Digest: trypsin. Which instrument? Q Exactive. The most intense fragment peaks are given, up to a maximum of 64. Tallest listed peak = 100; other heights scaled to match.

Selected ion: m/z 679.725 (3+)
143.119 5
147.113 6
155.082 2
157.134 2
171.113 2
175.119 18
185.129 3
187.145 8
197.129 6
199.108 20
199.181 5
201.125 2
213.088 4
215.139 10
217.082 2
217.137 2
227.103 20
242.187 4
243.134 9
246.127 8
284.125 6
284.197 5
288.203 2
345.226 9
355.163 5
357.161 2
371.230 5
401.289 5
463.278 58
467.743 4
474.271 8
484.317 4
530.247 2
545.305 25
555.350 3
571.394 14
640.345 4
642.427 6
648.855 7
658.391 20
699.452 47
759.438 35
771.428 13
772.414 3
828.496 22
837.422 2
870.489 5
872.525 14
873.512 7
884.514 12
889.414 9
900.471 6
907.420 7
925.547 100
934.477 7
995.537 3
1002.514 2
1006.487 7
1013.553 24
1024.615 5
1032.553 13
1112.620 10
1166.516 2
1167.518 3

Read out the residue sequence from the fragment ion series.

The precursor's neutral mass is 2036.153 Da, given m/z 679.725 and charge 3+.

Stepping through the y ions from the C-terminus, beginning from water plus a proton (19.018):
y1 175.119: +156.101 = R
y2 288.203: +113.084 = L/I
y3 401.289: +113.086 = L/I
y5 571.394: +170.105 = a gap consistent with A + V, or G + L/I
y6 642.427: +71.033 = A
y7 699.452: +57.025 = G
y8 828.496: +129.044 = E
y9 925.547: +97.051 = P
y10 1024.615: +99.068 = V
Last y ion to MH+: 1012.55 = an open gap

b ladder, read from the N-terminal end, beginning with a proton (1.007):
b2 242.187: +241.180 = a gap consistent with K + L/I
b3 371.230: +129.043 = E
b4 484.317: +113.087 = L/I
b5 555.350: +71.033 = A
b7 771.428: +216.078 = a gap consistent with D + T, or E + S
b8 884.514: +113.086 = L/I
b9 1013.553: +129.039 = E
b10 1112.620: +99.067 = V

The steps fix <241.180>ELA<216.078>LEVPEGA<170.105>LLR, where a mass stands for residues that they leave open. Leu and Ile weigh the same, so both are written L.

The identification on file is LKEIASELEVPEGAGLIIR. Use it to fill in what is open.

- LK: calculated 241.179, observed 241.180
- SE: calculated 216.075, observed 216.078
- GL: calculated 170.106, observed 170.105
The peptide's calculated mass is 2036.152 Da.

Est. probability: 99%
Ion assignments:
| m/z | ion |
|---|---|
| 143.12 | int GL-CO |
| 157.13 | int IA-CO |
| 171.11 | int GL |
| 175.12 | y1 |
| 185.13 | int IA |
| 197.13 | int VP |
| 199.11 | int PE-CO |
| 215.14 | int EI-CO |
| 217.08 | int SE |
| 227.10 | int PE |
| 242.19 | b2 |
| 243.13 | int EI |
| 284.13 | int PEG |
| 284.20 | int GLI |
| 288.20 | y2 |
| 355.16 | int PEGA |
| 371.23 | b3 |
| 401.29 | y3 |
| 463.28 | y9^2 |
| 484.32 | b4 |
| 555.35 | b5 |
| 571.39 | y5 |
| 642.43 | y6 |
| 699.45 | y7 |
| 771.43 | b7 |
| 828.50 | y8 |
| 884.51 | b8 |
| 925.55 | y9 |
| 995.54 | b9-H2O |
| 1013.55 | b9 |
| 1024.62 | y10 |
| 1112.62 | b10 |